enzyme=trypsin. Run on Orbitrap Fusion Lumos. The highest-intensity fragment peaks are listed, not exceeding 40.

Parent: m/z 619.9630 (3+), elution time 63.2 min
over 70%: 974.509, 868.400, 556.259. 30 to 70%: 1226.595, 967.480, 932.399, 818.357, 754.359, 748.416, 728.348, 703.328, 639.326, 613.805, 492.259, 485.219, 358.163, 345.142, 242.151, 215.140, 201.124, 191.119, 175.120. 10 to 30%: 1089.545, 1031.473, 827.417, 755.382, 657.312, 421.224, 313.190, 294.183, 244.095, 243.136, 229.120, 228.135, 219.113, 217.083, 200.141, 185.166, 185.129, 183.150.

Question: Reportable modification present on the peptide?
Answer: Yes. To report: oxidation on M15.

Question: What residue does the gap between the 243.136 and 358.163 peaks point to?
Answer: Spacing 115.027 -> aspartate (D), residue mass 115.027.

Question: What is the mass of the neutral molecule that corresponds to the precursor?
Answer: Taking the proton mass 1.00728 off the m/z and then multiplying by 3 gives 1856.867 Da.

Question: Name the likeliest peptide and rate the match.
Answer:
1. LEDLGDAIVNDFAYM(ox)R (99%)

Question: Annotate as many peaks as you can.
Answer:
175.120 y1
215.140 a2
243.136 b2
244.095 GDA internal
358.163 b3
421.224 y3-CH4SO
485.219 y3
492.259 y4-CH4SO
556.259 y4
639.326 y5-CH4SO
703.328 y5
754.359 y6-CH4SO
818.357 y6
827.417 b8
868.400 y7-CH4SO
932.399 y7
1031.473 y8